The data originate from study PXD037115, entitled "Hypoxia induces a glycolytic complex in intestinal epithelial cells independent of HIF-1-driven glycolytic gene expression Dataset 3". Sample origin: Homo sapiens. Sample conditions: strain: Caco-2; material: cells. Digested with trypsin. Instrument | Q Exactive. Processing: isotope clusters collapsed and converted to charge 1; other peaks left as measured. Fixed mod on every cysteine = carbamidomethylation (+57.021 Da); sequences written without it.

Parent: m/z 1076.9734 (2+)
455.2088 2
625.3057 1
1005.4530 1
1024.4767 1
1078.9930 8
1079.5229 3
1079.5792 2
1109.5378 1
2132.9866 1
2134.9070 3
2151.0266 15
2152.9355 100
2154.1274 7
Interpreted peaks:
ion	m/z
y8+	1109.5378
b4+	455.2088
b6+ +GI	625.3057
precursor+	2152.9355
Match: MHSVGICGSDVHYWEYGR - 60% / none of these - 40%